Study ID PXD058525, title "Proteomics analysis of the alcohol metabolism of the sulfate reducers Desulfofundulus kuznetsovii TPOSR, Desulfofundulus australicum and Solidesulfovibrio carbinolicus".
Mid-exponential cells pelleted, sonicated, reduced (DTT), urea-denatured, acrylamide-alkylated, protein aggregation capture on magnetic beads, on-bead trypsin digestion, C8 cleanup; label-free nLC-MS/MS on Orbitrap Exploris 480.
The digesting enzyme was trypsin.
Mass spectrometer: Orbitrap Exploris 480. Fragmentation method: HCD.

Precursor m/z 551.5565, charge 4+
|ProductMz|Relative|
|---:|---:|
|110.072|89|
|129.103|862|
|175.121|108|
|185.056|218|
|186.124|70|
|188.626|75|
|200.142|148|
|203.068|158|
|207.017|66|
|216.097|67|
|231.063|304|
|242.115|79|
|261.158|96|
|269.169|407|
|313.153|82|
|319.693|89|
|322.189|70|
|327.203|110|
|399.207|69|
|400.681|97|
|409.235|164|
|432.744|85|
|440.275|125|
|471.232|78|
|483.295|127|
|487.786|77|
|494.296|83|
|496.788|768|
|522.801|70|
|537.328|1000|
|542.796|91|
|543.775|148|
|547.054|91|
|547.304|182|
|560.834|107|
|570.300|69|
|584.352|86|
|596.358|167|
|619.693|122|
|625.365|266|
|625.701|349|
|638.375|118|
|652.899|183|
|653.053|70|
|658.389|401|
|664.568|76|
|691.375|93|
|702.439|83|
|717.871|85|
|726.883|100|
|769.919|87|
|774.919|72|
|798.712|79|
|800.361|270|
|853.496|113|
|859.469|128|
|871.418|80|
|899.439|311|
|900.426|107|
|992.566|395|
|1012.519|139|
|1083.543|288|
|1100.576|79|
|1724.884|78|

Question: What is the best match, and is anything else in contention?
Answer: DDVERGQVLAKPGSITPHRK
Assignment confidence: very high
Next best: none found

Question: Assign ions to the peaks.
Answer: 537.33 = y4 | 129.10 = y1-H2O | 496.79 = y9(2+) | 269.17 = y4(2+) | 658.39 = y18(3+) | 992.57 = y9 | 625.70 = y17(3+) 13C | 899.44 = b8 | 231.06 = b2 | 1083.54 = b10 | 800.36 = b7 | 625.37 = y17(3+) | 652.90 = y12(2+) | 547.30 = parent-NH3(4+) | 596.36 = y11(2+) | 203.07 = a2 | 200.14 = int. AK | 1012.52 = b9 | 440.28 = y3 | 638.38 = y5 | 560.83 = y10(2+) | 726.88 = b14(2+) | 400.68 = b7(2+) | 547.05 = parent-H2O(4+) | 110.07 = imm(H) | 319.69 = y5(2+) | 717.87 = b14-H2O(2+) | 702.44 = y13(2+) | 242.12 = int. PGS | 471.23 = int. ERGQ | 487.79 = y9-H2O(2+) | 774.92 = b15-NH3(2+) | 522.80 = y19(4+)